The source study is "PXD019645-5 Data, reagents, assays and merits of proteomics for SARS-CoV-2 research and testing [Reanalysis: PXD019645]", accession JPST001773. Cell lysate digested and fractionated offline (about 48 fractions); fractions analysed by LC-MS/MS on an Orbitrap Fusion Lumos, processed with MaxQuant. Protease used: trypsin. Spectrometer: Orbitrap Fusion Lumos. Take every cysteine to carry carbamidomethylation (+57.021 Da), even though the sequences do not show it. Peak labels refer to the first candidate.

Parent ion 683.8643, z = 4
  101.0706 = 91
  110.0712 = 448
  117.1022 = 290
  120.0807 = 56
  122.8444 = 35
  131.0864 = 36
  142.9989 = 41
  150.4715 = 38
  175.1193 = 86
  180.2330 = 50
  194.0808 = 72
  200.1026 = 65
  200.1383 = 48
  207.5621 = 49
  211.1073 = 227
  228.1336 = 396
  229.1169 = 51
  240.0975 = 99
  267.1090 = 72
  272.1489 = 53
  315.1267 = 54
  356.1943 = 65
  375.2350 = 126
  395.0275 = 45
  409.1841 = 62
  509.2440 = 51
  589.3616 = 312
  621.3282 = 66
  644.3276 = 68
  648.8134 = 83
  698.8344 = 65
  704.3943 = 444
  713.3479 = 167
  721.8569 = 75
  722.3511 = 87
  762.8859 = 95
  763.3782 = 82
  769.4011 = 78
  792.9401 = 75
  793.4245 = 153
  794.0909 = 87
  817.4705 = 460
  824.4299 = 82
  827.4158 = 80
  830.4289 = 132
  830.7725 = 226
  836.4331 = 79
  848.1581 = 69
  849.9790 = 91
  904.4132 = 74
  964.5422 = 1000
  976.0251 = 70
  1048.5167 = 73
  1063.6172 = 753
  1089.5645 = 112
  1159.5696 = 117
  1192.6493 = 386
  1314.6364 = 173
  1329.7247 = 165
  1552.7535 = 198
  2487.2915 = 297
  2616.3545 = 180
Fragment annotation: 101.07 [immonium Q]; 110.07 [immonium H]; 120.08 [immonium F]; 175.12 [y1]; 200.10 [int QA]; 200.14 [a2]; 211.11 [b2-NH3]; 228.13 [b2]; 229.12 [int DL]; 267.11 [int HE]; 315.13 [int AQD]; 356.19 [b3]; 375.24 [y3]; 409.18 [int AAHE]; 509.24 [b9-H2O^2+]; 589.36 [y5]; 704.39 [y6]; 769.40 [y20^3+]; 792.94 [y14^2+]; 817.47 [y7]; 824.43 [b22^3+]; 964.54 [y8]; 1063.62 [y9]; 1089.56 [y19^2+]; 1192.65 [y10]; 1329.72 [y11]; 2487.29 [y22-H2O]; 2616.35 [y23-NH3]
Plausible peptides:
1) VQQAQDLDHIIAAHEVFLDTIISR	99%
Molecular formula: C121H194N34O38 | Monoisotopic mass: 2731.4293 Da | Backbone bonds with an ion: 15 of 23 | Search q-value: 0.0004 | Precursor neutral mass: 2731.428 Da